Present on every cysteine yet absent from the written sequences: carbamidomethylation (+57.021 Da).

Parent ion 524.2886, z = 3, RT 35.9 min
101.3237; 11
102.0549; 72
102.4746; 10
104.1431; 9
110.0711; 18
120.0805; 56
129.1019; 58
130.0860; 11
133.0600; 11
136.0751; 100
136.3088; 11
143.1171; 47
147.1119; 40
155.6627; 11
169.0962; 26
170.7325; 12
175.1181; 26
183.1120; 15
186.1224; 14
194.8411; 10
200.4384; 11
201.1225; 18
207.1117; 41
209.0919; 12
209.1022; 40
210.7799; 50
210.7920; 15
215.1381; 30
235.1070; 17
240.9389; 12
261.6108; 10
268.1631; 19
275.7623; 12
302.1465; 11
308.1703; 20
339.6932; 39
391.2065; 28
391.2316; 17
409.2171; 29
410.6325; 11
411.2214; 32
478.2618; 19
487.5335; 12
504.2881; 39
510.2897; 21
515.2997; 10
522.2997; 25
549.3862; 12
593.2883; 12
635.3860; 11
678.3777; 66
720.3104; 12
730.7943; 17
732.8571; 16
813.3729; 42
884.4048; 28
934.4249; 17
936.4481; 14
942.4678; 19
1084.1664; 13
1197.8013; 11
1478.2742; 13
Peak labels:
mz,ion
102.05,Imm-E
110.07,Imm-H
129.10,y_1-H2O
130.09,y_1-NH3
136.08,Imm-Y
147.11,y_1
209.10,b_2
268.16,int(PAV)
308.17,b_3
339.69,y_6++
391.21,b_4-H2O
409.22,b_4
411.22,y_3
504.29,b_5-H2O
510.29,y_4
522.30,b_5
635.39,b_6
678.38,y_6
Candidates:
1. AHVTIIEEPAVYTK: confident
Modified residues: none
Formula: C72H115N17O22
Calculated mass: 1569.8403 Da
Backbone bonds with an ion: 9 of 13
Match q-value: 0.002
Order not fixed by the main ion series: A1-H2, P9-A10, Y12-T13

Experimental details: Taxonomy: Actinia fragacea. Conditions of this sample: extract: SDT buffer protein extract, trypsin digest. The sample was digested using trypsin. Instrument | Q Exactive HF.